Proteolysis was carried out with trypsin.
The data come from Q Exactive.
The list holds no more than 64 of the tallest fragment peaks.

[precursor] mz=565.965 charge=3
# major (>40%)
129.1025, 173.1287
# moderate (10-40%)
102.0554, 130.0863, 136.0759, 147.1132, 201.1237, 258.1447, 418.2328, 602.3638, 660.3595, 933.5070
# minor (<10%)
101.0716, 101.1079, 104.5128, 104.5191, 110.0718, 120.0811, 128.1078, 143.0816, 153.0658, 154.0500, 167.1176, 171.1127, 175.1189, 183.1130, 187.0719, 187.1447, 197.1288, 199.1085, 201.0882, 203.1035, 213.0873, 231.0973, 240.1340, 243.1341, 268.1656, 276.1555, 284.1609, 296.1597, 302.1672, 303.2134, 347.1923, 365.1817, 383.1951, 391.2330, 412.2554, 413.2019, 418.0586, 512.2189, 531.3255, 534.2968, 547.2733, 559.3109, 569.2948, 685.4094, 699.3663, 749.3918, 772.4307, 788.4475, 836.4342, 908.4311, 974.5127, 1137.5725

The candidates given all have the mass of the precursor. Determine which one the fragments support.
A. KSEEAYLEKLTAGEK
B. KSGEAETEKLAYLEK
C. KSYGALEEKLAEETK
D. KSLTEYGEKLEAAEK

D
The counts of b and y ions that match are 2 for A, 2 for B, 2 for C and 12 for D.

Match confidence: confident, 99%
Peak identities: y1 = 147.1132, y2 = 276.1555, y3 = 347.1923, y4 = 418.2328, y5 = 547.2733, y6 = 660.3595, y7 = 788.4475, y9 = 974.5127, y10 = 1137.5725, y10²⁺ = 569.2948, b5 = 559.3109, b8 = 908.4311, y1-H2O = 129.1025, y1-NH3 = 130.0863, y2-H2O = 258.1447, b2-NH3 = 199.1085, b4-H2O = 412.2554, a1 = 101.1079, imm E = 102.0554, imm Y = 136.0759